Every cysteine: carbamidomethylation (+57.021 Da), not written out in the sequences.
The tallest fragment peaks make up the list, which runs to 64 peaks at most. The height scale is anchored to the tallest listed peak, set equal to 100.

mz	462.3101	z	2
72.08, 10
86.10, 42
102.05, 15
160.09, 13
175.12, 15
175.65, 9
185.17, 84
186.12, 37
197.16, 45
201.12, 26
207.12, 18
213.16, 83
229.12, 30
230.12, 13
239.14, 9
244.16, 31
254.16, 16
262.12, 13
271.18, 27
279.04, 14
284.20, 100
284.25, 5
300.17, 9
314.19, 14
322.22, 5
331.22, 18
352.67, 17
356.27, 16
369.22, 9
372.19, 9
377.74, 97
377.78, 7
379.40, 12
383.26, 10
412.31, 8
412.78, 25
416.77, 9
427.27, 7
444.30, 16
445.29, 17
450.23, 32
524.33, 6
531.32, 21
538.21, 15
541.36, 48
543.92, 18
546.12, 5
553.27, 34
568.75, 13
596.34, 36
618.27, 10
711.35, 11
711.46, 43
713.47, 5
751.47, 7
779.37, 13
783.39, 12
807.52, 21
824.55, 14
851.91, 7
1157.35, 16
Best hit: VLAVPLRR - very strong, 99%
Calculated mass: 922.6076 Da
Cleavages seen: 7 of 7
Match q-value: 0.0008
Organism: Equus caballus
Precursor neutral mass: 922.606 Da
Assignments:
72.08, 10 immonium V
86.10, 42 immonium L/I
102.05, 15 ?
160.09, 13 ?
175.12, 15 y1
175.65, 9 ?
185.17, 84 a2
186.12, 37 ?
197.16, 45 ?
201.12, 26 ?
207.12, 18 ?
213.16, 83 b2
229.12, 30 ?
230.12, 13 ?
239.14, 9 ?
244.16, 31 ?
254.16, 16 ?
262.12, 13 ?
271.18, 27 y4²⁺
279.04, 14 ?
284.20, 100 b3
284.25, 5 ?
300.17, 9 ?
314.19, 14 y2-NH3
322.22, 5 ?
331.22, 18 y2
352.67, 17 ?
356.27, 16 ?
369.22, 9 ?
372.19, 9 ?
377.74, 97 ?
377.78, 7 ?
379.40, 12 ?
383.26, 10 b4
412.31, 8 ?
412.78, 25 y7²⁺
416.77, 9 ?
427.27, 7 y3-NH3
444.30, 16 y3
445.29, 17 ?
450.23, 32 ?
524.33, 6 y4-NH3
531.32, 21 ?
538.21, 15 ?
541.36, 48 y4
543.92, 18 ?
546.12, 5 ?
553.27, 34 ?
568.75, 13 ?
596.34, 36 ?
618.27, 10 ?
711.35, 11 ?
711.46, 43 y6
713.47, 5 ?
751.47, 7 ?
779.37, 13 ?
783.39, 12 ?
807.52, 21 y7-NH3
824.55, 14 y7
851.91, 7 ?
1157.35, 16 ?

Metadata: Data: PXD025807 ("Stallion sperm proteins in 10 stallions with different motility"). Sample: Equus caballus. Experimental condition: material: spermatozoa; method: reversed-phase UHPLC, positive ESI, Q-TOF, auto MS/MS, label-free. The proteins had been digested by trypsin. Ions fragmented via CID.